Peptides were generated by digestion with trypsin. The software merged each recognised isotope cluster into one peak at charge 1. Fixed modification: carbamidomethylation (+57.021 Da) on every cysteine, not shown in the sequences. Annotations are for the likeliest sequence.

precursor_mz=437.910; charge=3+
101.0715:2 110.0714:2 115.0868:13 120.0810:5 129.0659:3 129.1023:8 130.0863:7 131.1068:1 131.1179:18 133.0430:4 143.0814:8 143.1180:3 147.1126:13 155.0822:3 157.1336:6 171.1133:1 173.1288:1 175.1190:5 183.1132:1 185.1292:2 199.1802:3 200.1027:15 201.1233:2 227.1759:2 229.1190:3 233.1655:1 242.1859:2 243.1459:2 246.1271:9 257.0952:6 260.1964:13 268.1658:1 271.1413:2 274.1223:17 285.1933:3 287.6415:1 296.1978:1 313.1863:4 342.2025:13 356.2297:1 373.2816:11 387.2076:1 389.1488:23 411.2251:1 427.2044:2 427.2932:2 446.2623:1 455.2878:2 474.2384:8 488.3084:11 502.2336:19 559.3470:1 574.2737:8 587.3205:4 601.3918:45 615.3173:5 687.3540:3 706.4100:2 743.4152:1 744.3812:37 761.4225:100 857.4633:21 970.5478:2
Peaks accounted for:
110.0714	H immonium
115.0868	a2
120.0810	F immonium
143.0814	b2
175.1190	y1
200.1027	b3
243.1459	a4
271.1413	b4
287.6415	y4++
313.1863	internal GAAL
427.2044	y3
574.2737	y4
687.3540	y5
744.3812	y6
857.4633	y7
970.5478	y8
Best candidate: AAGAALIGIFHDR [high]
Modified residues: none
Chemical formula: C59H94N18O16
Calculated mass: 1310.7095 Da
Residues whose order the peaks leave open: H11-D12